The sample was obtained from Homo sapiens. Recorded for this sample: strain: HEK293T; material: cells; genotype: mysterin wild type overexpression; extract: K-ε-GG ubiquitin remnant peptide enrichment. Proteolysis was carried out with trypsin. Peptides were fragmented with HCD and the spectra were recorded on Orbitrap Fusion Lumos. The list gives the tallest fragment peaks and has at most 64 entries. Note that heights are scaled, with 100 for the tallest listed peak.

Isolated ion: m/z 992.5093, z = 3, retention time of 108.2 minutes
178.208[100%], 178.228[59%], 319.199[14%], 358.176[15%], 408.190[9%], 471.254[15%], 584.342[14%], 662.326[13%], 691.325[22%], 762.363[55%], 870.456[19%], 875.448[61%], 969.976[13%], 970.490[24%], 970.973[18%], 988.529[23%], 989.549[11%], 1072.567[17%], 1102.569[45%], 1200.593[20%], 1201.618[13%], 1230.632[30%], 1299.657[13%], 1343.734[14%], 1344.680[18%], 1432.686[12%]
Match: DK(gg)LLC(cam)SQLQVADFLQNILAQEDTAK - almost certain
Mods: a diglycine remnant of ubiquitin on K2 and carbamidomethylation on C5 | Chemical formula: C128H211N35O44S | Calculated monoisotopic mass: 2974.5070 Da | Precursor error: -0.3 ppm | Share of listed intensity explained: 53% | Cleavages seen: 14 of 24 | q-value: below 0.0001 | Taxon: Homo sapiens | Observed mass: 2974.506 Da | Residues the ladder does not order: D1-K2, C5-L8, A11-F13, Q20-D22, T23-K25
Ion assignments: 319.199 is y3; 358.176 is b2; 471.254 is b3; 584.342 is b4; 691.325 is y6; 762.363 is y7; 875.448 is y8; 988.529 is y9; 1072.567 is b8; 1102.569 is y10; 1200.593 is b9; 1230.632 is y11; 1299.657 is b10; 1343.734 is y12